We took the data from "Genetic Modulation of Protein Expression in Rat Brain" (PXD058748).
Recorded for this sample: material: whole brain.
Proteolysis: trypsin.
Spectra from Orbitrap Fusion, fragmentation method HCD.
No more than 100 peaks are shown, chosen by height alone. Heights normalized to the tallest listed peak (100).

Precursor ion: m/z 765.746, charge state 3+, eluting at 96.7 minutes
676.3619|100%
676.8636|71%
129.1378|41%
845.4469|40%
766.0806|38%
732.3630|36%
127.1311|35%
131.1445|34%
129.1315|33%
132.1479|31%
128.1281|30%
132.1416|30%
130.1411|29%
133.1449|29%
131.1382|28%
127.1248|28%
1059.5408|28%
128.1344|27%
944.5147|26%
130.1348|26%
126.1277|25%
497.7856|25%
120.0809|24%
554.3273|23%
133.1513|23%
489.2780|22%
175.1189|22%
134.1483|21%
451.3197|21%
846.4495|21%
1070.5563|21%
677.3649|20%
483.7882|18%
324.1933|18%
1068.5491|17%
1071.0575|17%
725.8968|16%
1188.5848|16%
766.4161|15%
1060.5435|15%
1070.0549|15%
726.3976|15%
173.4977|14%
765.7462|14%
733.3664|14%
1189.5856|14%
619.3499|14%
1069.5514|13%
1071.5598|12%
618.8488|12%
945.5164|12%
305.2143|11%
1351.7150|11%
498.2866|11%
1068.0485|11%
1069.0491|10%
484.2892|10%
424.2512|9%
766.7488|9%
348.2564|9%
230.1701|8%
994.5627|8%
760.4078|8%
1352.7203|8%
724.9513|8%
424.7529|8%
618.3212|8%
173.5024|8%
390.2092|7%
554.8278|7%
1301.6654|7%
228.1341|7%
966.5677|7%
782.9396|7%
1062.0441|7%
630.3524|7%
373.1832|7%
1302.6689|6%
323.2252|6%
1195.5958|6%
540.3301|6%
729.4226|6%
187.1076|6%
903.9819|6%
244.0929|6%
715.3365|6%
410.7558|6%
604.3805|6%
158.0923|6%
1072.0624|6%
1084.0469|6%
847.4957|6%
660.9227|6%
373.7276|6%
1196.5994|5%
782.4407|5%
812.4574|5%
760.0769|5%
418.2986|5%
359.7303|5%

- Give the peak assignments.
  120.0809 (F immonium), 126.1277 (reporter ion), 127.1248 (reporter ion), 127.1311 (reporter ion), 128.1281 (reporter ion), 128.1344 (reporter ion), 129.1315 (reporter ion), 129.1378 (reporter ion), 130.1348 (reporter ion), 130.1411 (reporter ion), 131.1382 (reporter ion), 131.1445 (reporter ion), 132.1416 (reporter ion), 132.1479 (reporter ion), 133.1449 (reporter ion), 133.1513 (reporter ion), 134.1483 (reporter ion), 158.0923 (y1-NH3), 175.1189 (y1), 228.1341 (int LN), 244.0929 (int NE), 305.2143 (whole tag), 324.1933 (b3(2+)), 373.1832 (y3-NH3), 373.7276 (b4(2+)), 390.2092 (y3), 424.2512 (b5(2+)), 424.7529 (b5(2+) M+1), 489.2780 (y4), 497.7856 (b6(2+)), 498.2866 (b6(2+) M+1), 554.3273 (b7(2+)), 554.8278 (b7(2+) M+1), 618.3212 (y5), 618.8488 (b8(2+)), 619.3499 (b8(2+) M+1), 630.3524 (b3-NH3), 676.3619 (b9(2+)), 676.8636 (b9(2+) M+1), 677.3649 (b9(2+) M+2), 715.3365 (y6-NH3), 725.8968 (b10(2+)), 726.3976 (b10(2+) M+1), 729.4226 (b4-NH3), 732.3630 (y6), 733.3664 (y6 M+1), 760.0769 (p-NH3(3+)), 760.4078 (p-NH3(3+) M+1), 765.7462 (p(3+)), 766.0806 (p(3+) M+1), 766.4161 (p(3+) M+2), 766.7488 (p(3+) M+3), 782.4407 (b11(2+)), 782.9396 (b11(2+) M+1), 845.4469 (y7), 846.4495 (y7 M+1), 847.4957 (b5), 903.9819 (b13(2+)), 944.5147 (y8), 945.5164 (y8 M+1), 966.5677 (a6), 994.5627 (b6), 1059.5408 (y9), 1060.5435 (y9 M+1), 1188.5848 (y10), 1189.5856 (y10 M+1), 1301.6654 (y11), 1302.6689 (y11 M+1), 1351.7150 (b9), 1352.7203 (b9 M+1)

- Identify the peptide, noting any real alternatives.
  1. [TMTpro]-RGEVTFLEDVLNEVQSR 0.99